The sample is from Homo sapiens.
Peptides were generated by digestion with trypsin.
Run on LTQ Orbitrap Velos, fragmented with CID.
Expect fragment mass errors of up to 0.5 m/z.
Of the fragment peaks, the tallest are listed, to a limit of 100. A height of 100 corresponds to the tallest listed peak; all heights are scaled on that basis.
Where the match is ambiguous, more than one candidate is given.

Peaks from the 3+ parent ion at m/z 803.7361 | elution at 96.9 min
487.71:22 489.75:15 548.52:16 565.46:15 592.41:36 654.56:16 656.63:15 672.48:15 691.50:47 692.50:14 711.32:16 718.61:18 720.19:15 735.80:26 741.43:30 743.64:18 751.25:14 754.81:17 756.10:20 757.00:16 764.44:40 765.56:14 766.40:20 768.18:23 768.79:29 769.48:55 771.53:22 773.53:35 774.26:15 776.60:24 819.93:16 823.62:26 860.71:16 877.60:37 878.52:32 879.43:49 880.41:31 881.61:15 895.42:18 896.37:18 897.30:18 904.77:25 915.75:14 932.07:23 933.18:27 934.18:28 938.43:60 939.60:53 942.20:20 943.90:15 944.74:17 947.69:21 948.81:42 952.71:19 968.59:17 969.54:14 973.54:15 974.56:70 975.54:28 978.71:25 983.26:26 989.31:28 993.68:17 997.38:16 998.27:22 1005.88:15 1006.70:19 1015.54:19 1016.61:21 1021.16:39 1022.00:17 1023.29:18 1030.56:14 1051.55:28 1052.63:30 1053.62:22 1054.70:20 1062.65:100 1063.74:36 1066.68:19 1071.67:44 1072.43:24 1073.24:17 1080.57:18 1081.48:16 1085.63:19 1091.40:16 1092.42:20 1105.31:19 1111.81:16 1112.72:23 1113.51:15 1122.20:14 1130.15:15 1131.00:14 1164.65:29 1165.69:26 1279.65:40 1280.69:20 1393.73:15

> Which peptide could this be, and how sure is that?
GEVVR[Label:13C(6)]DFEIIDNHDYSYTVK[Label:2H(4)] (confidence 99%)

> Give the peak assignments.
ion	m/z
y6	764.44
y7	879.43
y8	1016.61
y15²⁺	932.07
y17²⁺	1062.65
b8	938.43
b9	1051.55
b10	1164.65
b11	1279.65
b12	1393.73
b14²⁺	823.62
b16²⁺	948.81
b18²⁺	1080.57
b19²⁺	1130.15
b17-H2O²⁺	1021.16
b18-H2O²⁺	1071.67
y6+i	765.56
y7+i	880.41
b10+i	1165.69
b11+i	1280.69

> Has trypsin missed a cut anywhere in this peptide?
Count: 0.

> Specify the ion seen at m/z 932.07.
At m/z 932.07: y15²⁺, corresponding to the last 15 residues (DFEIIDNHDYSYTVK), charge 2+.